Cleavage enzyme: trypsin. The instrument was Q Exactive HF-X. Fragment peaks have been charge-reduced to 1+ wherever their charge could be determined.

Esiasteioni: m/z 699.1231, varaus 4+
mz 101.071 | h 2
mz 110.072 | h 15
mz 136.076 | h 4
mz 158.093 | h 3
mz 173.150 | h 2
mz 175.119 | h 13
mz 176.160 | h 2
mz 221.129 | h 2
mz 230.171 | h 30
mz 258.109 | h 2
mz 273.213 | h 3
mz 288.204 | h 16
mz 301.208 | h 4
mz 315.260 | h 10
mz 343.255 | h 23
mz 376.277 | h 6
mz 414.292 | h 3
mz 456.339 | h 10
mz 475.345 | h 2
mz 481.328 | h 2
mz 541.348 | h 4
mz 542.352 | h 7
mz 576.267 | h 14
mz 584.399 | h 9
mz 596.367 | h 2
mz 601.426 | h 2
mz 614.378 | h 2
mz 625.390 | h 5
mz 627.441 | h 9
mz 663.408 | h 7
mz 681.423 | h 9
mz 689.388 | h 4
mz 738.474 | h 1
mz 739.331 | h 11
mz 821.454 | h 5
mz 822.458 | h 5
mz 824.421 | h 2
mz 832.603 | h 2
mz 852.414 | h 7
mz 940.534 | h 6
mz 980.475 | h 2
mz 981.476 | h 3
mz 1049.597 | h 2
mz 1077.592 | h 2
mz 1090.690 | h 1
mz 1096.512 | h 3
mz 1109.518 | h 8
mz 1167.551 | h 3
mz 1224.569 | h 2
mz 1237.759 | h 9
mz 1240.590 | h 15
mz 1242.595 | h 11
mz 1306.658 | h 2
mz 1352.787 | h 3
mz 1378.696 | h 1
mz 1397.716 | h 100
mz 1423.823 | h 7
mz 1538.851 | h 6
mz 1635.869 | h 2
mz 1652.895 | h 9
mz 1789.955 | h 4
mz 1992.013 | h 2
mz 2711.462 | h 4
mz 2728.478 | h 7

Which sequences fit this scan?
(tmt)-LAQM(ox)ISDHNDADFEEK(tmt)VK(tmt), probability 0.99

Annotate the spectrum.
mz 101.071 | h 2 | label immonium Q
mz 110.072 | h 15 | label immonium H
mz 136.076 | h 4 | label none
mz 158.093 | h 3 | label none
mz 173.150 | h 2 | label none
mz 175.119 | h 13 | label none
mz 176.160 | h 2 | label none
mz 221.129 | h 2 | label none
mz 230.171 | h 30 | label cleaved tag
mz 258.109 | h 2 | label none
mz 273.213 | h 3 | label none
mz 288.204 | h 16 | label none
mz 301.208 | h 4 | label none
mz 315.260 | h 10 | label a(1)
mz 343.255 | h 23 | label b(1)
mz 376.277 | h 6 | label y(1)
mz 414.292 | h 3 | label b(2)
mz 456.339 | h 10 | label none
mz 475.345 | h 2 | label y(2)
mz 481.328 | h 2 | label y(4)++
mz 541.348 | h 4 | label none
mz 542.352 | h 7 | label b(3)
mz 576.267 | h 14 | label none
mz 584.399 | h 9 | label none
mz 596.367 | h 2 | label none
mz 601.426 | h 2 | label none
mz 614.378 | h 2 | label none
mz 625.390 | h 5 | label b(4)-CH4SO
mz 627.441 | h 9 | label none
mz 663.408 | h 7 | label none
mz 681.423 | h 9 | label none
mz 689.388 | h 4 | label b(4)
mz 738.474 | h 1 | label b(5)-CH4SO
mz 739.331 | h 11 | label none
mz 821.454 | h 5 | label none
mz 822.458 | h 5 | label none
mz 824.421 | h 2 | label none
mz 832.603 | h 2 | label y(3)
mz 852.414 | h 7 | label none
mz 940.534 | h 6 | label b(7)-CH4SO
mz 980.475 | h 2 | label none
mz 981.476 | h 3 | label none
mz 1049.597 | h 2 | label none
mz 1077.592 | h 2 | label b(8)-CH4SO
mz 1090.690 | h 1 | label y(5)
mz 1096.512 | h 3 | label none
mz 1109.518 | h 8 | label none
mz 1167.551 | h 3 | label none
mz 1224.569 | h 2 | label none
mz 1237.759 | h 9 | label y(6)
mz 1240.590 | h 15 | label none
mz 1242.595 | h 11 | label none
mz 1306.658 | h 2 | label b(10)-CH4SO
mz 1352.787 | h 3 | label y(7)
mz 1378.696 | h 1 | label none
mz 1397.716 | h 100 | label none
mz 1423.823 | h 7 | label y(8)
mz 1538.851 | h 6 | label y(9)
mz 1635.869 | h 2 | label y(10)-NH3
mz 1652.895 | h 9 | label y(10)
mz 1789.955 | h 4 | label y(11)
mz 1992.013 | h 2 | label y(13)
mz 2711.462 | h 4 | label none
mz 2728.478 | h 7 | label none

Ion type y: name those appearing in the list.
y1, y2, y3, y4, y5, y6, y7, y8, y9, y10, y11 and y13.